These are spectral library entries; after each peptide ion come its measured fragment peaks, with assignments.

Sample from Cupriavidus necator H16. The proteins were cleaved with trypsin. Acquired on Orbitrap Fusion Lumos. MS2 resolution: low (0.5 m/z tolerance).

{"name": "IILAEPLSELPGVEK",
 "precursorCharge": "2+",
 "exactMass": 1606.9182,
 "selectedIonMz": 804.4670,
 "data": [[135.99, 7], [157.00, 5], [183.11, 5], [185.06, 10], [199.16, 20, "a(2)"], [199.98, 6], [214.11, 5], [227.12, 30, "b(2)"], [244.17, 5], [256.99, 5], [283.23, 9], [286.03, 5], [298.12, 5], [311.96, 11, "a(3)"], [314.20, 8], [334.83, 5], [340.10, 17, "b(3)"], [376.21, 7], [383.14, 8, "a(4)"], [383.87, 5], [399.16, 9], [401.01, 5], [411.25, 6, "b(4)"], [421.74, 7], [427.16, 20], [429.06, 6], [443.89, 5], [471.77, 7], [482.12, 7], [498.11, 6], [511.27, 12, "y(5)-H2O"], [512.27, 16, "a(5)"], [518.05, 6], [528.11, 12], [529.13, 36, "y(5)"], [534.87, 15, "y(10)++"], [535.62, 8], [538.00, 6], [541.81, 6], [547.68, 11], [548.73, 7], [552.53, 6], [554.81, 10], [557.24, 5], [574.95, 6], [580.59, 5], [582.27, 6], [583.68, 7], [602.28, 6], [611.03, 7], [623.95, 9], [631.55, 7], [632.51, 7], [633.21, 12], [638.50, 6], [639.74, 7], [643.61, 7], [648.61, 5], [660.66, 6], [661.79, 6], [662.62, 5], [664.60, 9], [672.65, 5], [674.67, 5], [682.76, 13], [687.88, 5], [688.70, 13], [692.19, 8], [706.98, 7], [710.02, 14], [713.98, 7], [714.64, 11], [723.12, 5], [724.71, 8], [729.64, 5], [732.41, 11, "b(7)-H2O"], [738.40, 8], [739.76, 6], [750.06, 7], [771.60, 10], [772.28, 6], [786.51, 18], [822.45, 9], [839.46, 15], [858.27, 6, "y(8)"], [877.76, 7], [879.43, 7], [938.48, 9, "a(9)"], [956.85, 5], [972.40, 12], [1068.53, 100, "y(10)"], [1087.35, 10], [1090.95, 7], [1093.35, 6], [1112.45, 6], [1197.47, 17, "y(11)"], [1206.27, 5], [1268.57, 16, "y(12)"], [1381.58, 11, "y(13)"], [1382.74, 7, "y(13) 13C"]]}
Probability correct: 0.99

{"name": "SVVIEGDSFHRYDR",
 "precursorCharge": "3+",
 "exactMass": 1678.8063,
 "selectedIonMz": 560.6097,
 "data": [[157.06, 4], [159.01, 100, "a(2)"], [159.98, 4], [175.07, 21, "y(1)"], [181.12, 3], [181.93, 5], [183.84, 5], [185.07, 20], [186.28, 5], [187.03, 68, "b(2)"], [188.03, 5], [199.12, 3], [213.09, 12], [238.99, 4], [241.09, 13], [242.06, 5], [286.11, 24, "b(3)"], [287.14, 4], [290.01, 7, "y(2)"], [312.56, 6], [319.56, 4], [323.57, 3], [332.93, 4], [387.38, 5], [399.09, 5, "b(4)"], [408.14, 3], [415.05, 6], [416.81, 3], [425.83, 3], [430.83, 7], [433.00, 4], [436.87, 5], [445.25, 3], [450.64, 3], [452.98, 7], [453.93, 4], [454.74, 4], [455.97, 5], [458.82, 4], [462.94, 4], [465.68, 3], [467.64, 5], [468.79, 4], [472.58, 3], [473.59, 3], [478.48, 4], [481.08, 4], [482.28, 3], [482.58, 4], [490.65, 9], [491.12, 11, "y(7)++"], [493.67, 3], [497.09, 4], [499.19, 5], [502.91, 3], [506.78, 7], [510.76, 8], [515.04, 5], [518.59, 5], [520.20, 5], [524.85, 6], [542.69, 9], [543.22, 9], [544.20, 3], [548.11, 14, "y(8)++"], [551.70, 7], [567.64, 5], [576.64, 26, "y(9)++"], [577.19, 14], [577.72, 5], [632.23, 14, "y(10)-H2O++"], [632.69, 4], [641.18, 74, "y(10)++"], [641.61, 56], [642.17, 22], [680.58, 6], [681.28, 4], [689.13, 9, "y(11)-H2O++ or y(11)-NH3++"], [697.69, 72, "y(11)++"], [698.21, 71], [698.70, 21], [718.20, 7], [729.22, 4], [730.63, 4], [738.28, 8], [738.70, 14, "y(12)-H2O++ or y(12)-NH3++"], [739.17, 10], [747.19, 89, "y(12)++"], [747.75, 47], [748.20, 20], [752.19, 4], [776.10, 3], [780.39, 4], [797.20, 4], [820.23, 5], [921.36, 4], [1107.40, 5], [1222.49, 5], [1319.54, 4], [1320.33, 4]]}
Probability correct: 0.99